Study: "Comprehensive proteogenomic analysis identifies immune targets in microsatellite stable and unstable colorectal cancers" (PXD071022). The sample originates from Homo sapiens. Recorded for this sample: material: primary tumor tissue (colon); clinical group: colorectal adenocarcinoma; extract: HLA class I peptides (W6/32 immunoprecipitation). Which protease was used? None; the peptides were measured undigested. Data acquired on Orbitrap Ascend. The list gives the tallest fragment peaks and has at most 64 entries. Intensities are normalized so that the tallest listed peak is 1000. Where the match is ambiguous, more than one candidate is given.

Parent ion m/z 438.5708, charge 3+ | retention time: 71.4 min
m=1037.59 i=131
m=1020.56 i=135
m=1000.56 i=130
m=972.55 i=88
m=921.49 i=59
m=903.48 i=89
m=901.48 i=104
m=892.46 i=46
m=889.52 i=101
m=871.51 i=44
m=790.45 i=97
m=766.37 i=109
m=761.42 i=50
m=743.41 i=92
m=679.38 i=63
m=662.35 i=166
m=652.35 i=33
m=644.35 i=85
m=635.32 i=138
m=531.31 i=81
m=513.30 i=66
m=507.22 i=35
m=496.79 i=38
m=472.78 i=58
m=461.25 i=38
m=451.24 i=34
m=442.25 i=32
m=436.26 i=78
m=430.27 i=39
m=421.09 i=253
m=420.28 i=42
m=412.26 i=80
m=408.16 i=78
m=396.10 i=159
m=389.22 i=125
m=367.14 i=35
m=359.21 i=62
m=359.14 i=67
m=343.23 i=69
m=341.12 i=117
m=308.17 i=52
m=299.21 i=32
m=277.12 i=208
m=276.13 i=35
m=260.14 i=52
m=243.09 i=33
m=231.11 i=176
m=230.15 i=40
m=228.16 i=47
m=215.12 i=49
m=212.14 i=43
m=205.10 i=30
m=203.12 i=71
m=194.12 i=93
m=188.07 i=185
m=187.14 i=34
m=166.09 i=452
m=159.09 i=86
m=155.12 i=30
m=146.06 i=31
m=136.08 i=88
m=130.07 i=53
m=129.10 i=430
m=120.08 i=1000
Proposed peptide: KTISTMKVMQF [high, 99%]
Formula: C58H100N14O16S2 | Matched intensity: 50% | Bond coverage: 9 of 10 | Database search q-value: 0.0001
Fragment annotation:
m=1037.59 i=131 <unknown>
m=1020.56 i=135 <b9>
m=1000.56 i=130 <unknown>
m=972.55 i=88 <unknown>
m=921.49 i=59 <unknown>
m=903.48 i=89 <unknown>
m=901.48 i=104 <unknown>
m=892.46 i=46 <unknown>
m=889.52 i=101 <b8>
m=871.51 i=44 <b8-H2O>
m=790.45 i=97 <b7>
m=766.37 i=109 <y6-NH3>
m=761.42 i=50 <unknown>
m=743.41 i=92 <unknown>
m=679.38 i=63 <unknown>
m=662.35 i=166 <b6>
m=652.35 i=33 <y5>
m=644.35 i=85 <b6-H2O>
m=635.32 i=138 <y5-NH3>
m=531.31 i=81 <b5>
m=513.30 i=66 <b5-H2O>
m=507.22 i=35 <y4-NH3>
m=496.79 i=38 <unknown>
m=472.78 i=58 <unknown>
m=461.25 i=38 <unknown>
m=451.24 i=34 <unknown>
m=442.25 i=32 <unknown>
m=436.26 i=78 <b8-H2O++>
m=430.27 i=39 <b4>
m=421.09 i=253 <unknown>
m=420.28 i=42 <unknown>
m=412.26 i=80 <b4-H2O>
m=408.16 i=78 <y3-NH3>
m=396.10 i=159 <unknown>
m=389.22 i=125 <unknown>
m=367.14 i=35 <unknown>
m=359.21 i=62 <int MKV>
m=359.14 i=67 <unknown>
m=343.23 i=69 <b3>
m=341.12 i=117 <unknown>
m=308.17 i=52 <unknown>
m=299.21 i=32 <unknown>
m=277.12 i=208 <y2-NH3>
m=276.13 i=35 <y2-H2O>
m=260.14 i=52 <int MK>
m=243.09 i=33 <unknown>
m=231.11 i=176 <unknown>
m=230.15 i=40 <b2>
m=228.16 i=47 <unknown>
m=215.12 i=49 <unknown>
m=212.14 i=43 <b2-H2O>
m=205.10 i=30 <unknown>
m=203.12 i=71 <unknown>
m=194.12 i=93 <unknown>
m=188.07 i=185 <unknown>
m=187.14 i=34 <unknown>
m=166.09 i=452 <y1>
m=159.09 i=86 <unknown>
m=155.12 i=30 <unknown>
m=146.06 i=31 <unknown>
m=136.08 i=88 <unknown>
m=130.07 i=53 <unknown>
m=129.10 i=430 <unknown>
m=120.08 i=1000 <imm. F>